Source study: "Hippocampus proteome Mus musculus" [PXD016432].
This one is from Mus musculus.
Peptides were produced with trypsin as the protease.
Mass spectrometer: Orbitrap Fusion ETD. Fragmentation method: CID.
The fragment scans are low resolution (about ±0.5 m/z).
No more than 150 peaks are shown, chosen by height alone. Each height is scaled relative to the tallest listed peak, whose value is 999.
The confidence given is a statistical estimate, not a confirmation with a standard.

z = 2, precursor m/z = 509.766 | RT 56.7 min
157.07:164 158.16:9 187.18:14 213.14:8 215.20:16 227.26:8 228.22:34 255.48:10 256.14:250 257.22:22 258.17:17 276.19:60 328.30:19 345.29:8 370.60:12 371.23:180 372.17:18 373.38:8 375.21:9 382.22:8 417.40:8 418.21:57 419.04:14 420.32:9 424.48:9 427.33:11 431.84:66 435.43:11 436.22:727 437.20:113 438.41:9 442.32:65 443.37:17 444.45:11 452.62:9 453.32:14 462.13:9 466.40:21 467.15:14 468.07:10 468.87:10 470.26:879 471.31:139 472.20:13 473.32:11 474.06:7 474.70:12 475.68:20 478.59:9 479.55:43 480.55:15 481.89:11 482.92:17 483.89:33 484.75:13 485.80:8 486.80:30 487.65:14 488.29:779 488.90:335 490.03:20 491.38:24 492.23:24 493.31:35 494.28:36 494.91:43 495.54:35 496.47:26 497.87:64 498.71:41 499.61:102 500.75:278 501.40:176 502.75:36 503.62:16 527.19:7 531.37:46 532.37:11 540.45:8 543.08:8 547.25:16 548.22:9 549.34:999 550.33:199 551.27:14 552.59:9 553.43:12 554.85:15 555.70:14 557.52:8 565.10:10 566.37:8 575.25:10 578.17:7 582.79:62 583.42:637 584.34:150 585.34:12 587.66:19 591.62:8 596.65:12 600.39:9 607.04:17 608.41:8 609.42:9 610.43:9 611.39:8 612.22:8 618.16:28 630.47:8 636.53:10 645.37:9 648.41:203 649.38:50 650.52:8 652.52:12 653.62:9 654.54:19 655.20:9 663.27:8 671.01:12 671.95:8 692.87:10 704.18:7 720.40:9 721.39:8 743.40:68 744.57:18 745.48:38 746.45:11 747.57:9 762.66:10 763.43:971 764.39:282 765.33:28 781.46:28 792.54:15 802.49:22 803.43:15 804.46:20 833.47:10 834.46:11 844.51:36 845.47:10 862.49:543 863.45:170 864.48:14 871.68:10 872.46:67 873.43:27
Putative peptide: (carb)-LVDVIC(cam)EK, probability 0.90
Elemental formula: C43H75N11O15S | Intensity explained: 71% | Source protein: Ras-related protein Rab-3A (Rab3a, P63011) | Residues: 179-186 | Taxon: Mus musculus | Measured neutral mass: 1017.517 Da
Interpreted peaks: 157.07 is b1, 228.22 is a2, 256.14 is b2, 276.19 is y2, 371.23 is b3, 372.17 is b3+i, 418.21 is y3-H2O, 419.04 is y3-H2O+i, 431.84 is y7²⁺, 436.22 is y3, 437.20 is y3+i, 442.32 is a4, 470.26 is b4, 471.31 is b4+i, 500.75 is precursor-H2O²⁺, 531.37 is y4-H2O, 532.37 is y4-H2O+i, 549.34 is y4, 550.33 is y4+i, 583.42 is b5, 584.34 is b5+i, 648.41 is y5, 649.38 is y5+i, 743.40 is b6, 744.57 is b6+i, 745.48 is y6-H2O, 746.45 is y6-H2O+i, 763.43 is y6, 764.39 is y6+i, 862.49 is y7, 863.45 is y7+i, 872.46 is b7, 873.43 is b7+i